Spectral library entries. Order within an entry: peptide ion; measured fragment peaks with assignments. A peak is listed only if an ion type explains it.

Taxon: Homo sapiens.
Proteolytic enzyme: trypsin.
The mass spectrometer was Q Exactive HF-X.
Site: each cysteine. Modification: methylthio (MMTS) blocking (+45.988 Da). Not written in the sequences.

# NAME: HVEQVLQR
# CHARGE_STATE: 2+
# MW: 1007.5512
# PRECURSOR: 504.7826
m/z | Intensity | Ion
101.072 | 3 | immonium Q
110.072 | 100 | immonium H
112.087 | 4 | immonium R-NH3
158.092 | 6 | y1-NH3
175.119 | 44 | y1
209.140 | 77 | a2
237.134 | 36 | b2
242.149 | 3 | int(LQ)
286.150 | 6 | y2-NH3
303.178 | 4 | y2
339.165 | 4 | int(VEQ-H2O)
348.166 | 12 | b3-H2O
357.175 | 6 | int(VEQ)
399.236 | 3 | y3-NH3
416.263 | 5 | y3
494.235 | 3 | b4
515.328 | 5 | y4
593.303 | 4 | b5
626.368 | 4 | y5-NH3
643.387 | 16 | y5
754.422 | 7 | y6-H2O
772.431 | 73 | y6
871.500 | 41 | y7
Assignment confidence: 99%

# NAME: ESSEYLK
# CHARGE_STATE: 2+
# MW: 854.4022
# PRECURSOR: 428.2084
m/z | Intensity | Ion
102.055 | 54 | a1
129.102 | 89 | y1-H2O
130.086 | 67 | y1-NH3
136.076 | 100 | immonium Y
147.113 | 87 | y1
189.087 | 17 | a2
199.071 | 37 | b2-H2O
217.082 | 42 | b2
242.184 | 7 | y2-H2O
260.196 | 28 | y2
286.104 | 7 | b3-H2O
380.145 | 12 | int(SEY)
423.259 | 21 | y3
534.292 | 13 | y4-H2O
639.339 | 7 | y5
Assignment confidence: 95%

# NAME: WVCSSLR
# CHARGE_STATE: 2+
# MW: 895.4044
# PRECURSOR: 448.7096
m/z | Intensity | Ion
158.093 | 22 | y1-NH3
159.092 | 100 | immonium W
173.128 | 10 | int(SL-CO)
175.119 | 52 | y1
201.123 | 7 | int(SL)
258.161 | 52 | a2
271.176 | 13 | y2-NH3
306.058 | 28 | int(CSS-H2O)
324.069 | 8 | int(CSS)
358.210 | 9 | y3-NH3
375.238 | 8 | y3
462.266 | 24 | y4
594.240 | 7 | y5-NH3
611.264 | 83 | y5
710.336 | 36 | y6
Assignment confidence: 99%